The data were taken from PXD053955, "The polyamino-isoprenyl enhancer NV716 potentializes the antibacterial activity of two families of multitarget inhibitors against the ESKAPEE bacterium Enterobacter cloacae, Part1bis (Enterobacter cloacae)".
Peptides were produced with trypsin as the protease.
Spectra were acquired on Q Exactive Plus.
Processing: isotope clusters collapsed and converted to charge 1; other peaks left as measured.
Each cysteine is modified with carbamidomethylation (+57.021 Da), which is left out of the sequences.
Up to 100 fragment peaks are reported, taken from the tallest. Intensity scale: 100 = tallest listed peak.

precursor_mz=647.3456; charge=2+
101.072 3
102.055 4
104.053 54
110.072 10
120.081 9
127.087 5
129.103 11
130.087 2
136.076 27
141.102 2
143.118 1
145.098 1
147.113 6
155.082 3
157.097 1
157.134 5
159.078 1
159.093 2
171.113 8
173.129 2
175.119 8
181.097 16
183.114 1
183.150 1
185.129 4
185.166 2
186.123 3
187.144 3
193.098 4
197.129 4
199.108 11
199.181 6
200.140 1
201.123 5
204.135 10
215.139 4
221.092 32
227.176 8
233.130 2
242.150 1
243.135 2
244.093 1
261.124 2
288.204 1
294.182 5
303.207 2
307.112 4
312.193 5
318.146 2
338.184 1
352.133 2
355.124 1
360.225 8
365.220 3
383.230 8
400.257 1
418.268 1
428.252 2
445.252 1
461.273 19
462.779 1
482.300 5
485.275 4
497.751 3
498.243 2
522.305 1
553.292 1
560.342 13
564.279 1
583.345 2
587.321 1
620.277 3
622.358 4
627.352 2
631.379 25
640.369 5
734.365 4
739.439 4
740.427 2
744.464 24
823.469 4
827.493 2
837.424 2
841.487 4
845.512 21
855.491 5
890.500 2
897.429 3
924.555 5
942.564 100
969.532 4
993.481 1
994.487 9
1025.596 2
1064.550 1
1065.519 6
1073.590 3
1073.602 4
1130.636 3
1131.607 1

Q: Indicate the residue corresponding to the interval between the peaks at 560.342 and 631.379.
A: The interval measures 71.037 and matches alanine (A), residue mass 71.037.

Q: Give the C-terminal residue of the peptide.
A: K (lysine).

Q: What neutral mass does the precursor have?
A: The value is 1292.677 Da, the product of (m/z − 1.00728) and 2.

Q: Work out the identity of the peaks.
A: 104.053 = M immonium; 129.103 = y1-H2O; 130.087 = y1-NH3; 136.076 = Y immonium; 143.118 = AV-CO internal; 147.113 = y1; 157.097 = GV internal; 157.134 = LA-CO internal; 159.078 = TG internal; 171.113 = AV internal; 173.129 = VT-CO internal; 181.097 = PT-H2O internal; 183.114 = VT-H2O internal; 185.129 = LA internal; 186.123 = y2-H2O; 187.144 = TL-CO internal; 193.098 = a2; 197.129 = TL-H2O internal; 199.108 = PT internal; 201.123 = VT internal; 204.135 = y2; 215.139 = TL internal; 221.092 = b2; 294.182 = PTL-H2O internal; 303.207 = y3; 312.193 = PTL internal; 352.133 = b3; 360.225 = y4; 383.230 = PTLA internal; 461.273 = y5; 462.779 = y10-H2O^2; 482.300 = PTLAV internal; 560.342 = y6; 583.345 = PTLAVT internal; 631.379 = y7; 744.464 = y8; 827.493 = y9-H2O; 845.512 = y9; 924.555 = y10-H2O; 942.564 = y10; 1073.602 = y11; 1130.636 = y12

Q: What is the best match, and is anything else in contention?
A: YGMPTLAVTGVGK
Chance of being right: 0.99

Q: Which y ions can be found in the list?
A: y1, y2, y3, y4, y5, y6, y7, y8, y9, y10, y11 and y12.